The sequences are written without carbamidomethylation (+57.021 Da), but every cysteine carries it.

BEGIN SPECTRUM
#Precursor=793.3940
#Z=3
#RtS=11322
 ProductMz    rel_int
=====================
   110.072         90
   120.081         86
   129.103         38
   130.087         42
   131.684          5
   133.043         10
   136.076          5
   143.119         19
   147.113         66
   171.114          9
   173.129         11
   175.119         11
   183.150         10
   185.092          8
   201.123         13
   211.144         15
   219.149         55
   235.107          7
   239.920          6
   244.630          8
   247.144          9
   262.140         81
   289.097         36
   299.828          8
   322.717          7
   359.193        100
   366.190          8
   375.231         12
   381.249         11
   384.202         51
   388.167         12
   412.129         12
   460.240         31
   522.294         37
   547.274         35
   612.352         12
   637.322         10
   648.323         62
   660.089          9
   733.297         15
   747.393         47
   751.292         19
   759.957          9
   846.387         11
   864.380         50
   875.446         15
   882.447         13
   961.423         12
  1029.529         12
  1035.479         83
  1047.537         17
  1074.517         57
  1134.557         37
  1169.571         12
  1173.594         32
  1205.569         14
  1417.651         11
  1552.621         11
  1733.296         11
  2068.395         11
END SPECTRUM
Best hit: ISSSSCELPLVAVCQVTSTPDK, high
Theoretical neutral mass: 2377.1505 Da | Precursor mass error: +4.1 ppm | Protein: Deaminated glutathione amidase (NIT1, Q86X76) | Protein positions: 39-60 | Measured neutral mass: 2377.160 Da
Explained peaks: y3+ = 359.19, y9+ = 1035.48, y2+ = 262.14, y1+ = 147.11, y6+ = 648.32, b10+ = 1074.52, b8+ = 864.38, y7+ = 747.39, y1-NH3+ = 130.09, y1-H2O+ = 129.10, y10+ = 1134.56, internal-CQ = 289.10, y5+ = 547.27, b11+ = 1173.59, y4+ = 460.24, b7+ = 751.29, internal-VA-CO = 143.12, y8+ = 875.45, internal-LP = 211.14, y11+ = 1205.57, b2+ = 201.12, internal-VCQ = 388.17, b9+ = 961.42, a2+ = 173.13, internal-PLVA = 381.25, Imm-C(cam) = 133.04, internal-LP-CO = 183.15, internal-VA = 171.11

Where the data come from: The analysed material came from Homo sapiens. Sample conditions: strain: HEK293T; material: cells; method: Q Exactive, data-dependent MS/MS. Method used for fragmentation: HCD.